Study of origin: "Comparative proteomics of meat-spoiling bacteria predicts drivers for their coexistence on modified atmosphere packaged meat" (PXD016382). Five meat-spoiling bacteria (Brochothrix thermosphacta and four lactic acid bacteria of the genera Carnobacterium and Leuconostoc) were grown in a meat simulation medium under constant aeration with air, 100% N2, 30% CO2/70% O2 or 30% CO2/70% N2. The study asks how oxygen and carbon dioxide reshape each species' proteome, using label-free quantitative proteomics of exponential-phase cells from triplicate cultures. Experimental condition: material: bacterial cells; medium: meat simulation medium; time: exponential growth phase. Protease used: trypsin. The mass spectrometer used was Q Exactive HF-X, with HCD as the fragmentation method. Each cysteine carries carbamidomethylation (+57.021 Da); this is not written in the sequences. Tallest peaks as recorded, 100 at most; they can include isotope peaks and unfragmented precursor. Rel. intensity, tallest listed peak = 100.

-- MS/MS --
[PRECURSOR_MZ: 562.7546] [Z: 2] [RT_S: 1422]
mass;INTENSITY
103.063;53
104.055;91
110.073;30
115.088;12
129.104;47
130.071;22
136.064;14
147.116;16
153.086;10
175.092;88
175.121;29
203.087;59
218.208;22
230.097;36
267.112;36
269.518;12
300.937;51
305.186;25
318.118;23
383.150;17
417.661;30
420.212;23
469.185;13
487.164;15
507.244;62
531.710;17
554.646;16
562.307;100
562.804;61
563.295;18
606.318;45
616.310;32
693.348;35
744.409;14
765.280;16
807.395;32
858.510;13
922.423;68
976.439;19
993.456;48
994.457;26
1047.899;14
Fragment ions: 147.12 [y1+]; 305.19 [y3+]; 420.21 [y4+]; 507.24 [y5+]; 606.32 [y6+]; 693.35 [y7+]; 807.40 [y8+]; 922.42 [y9+]; 993.46 [y10+]; 203.09 [b2+]; 318.12 [b3+]; 129.10 [y1-H2O+]; 976.44 [y10-NH3+]; 175.09 [a2+]; 104.06 [immonium M]; 994.46 [y10+ 13C]
Proposed peptide: MADNSVSDASK
Chance of being right: 0.99
Runners-up: none
PTMs: none; Theoretical neutral mass: 1123.4816 Da; Precursor error: +11.6 ppm; Matched intensity: 50%; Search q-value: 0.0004; Protein: Aldo/keto reductase (RAK27_00515, A0AAW9JP74); Protein positions: 23-33; Observed mass: 1123.495 Da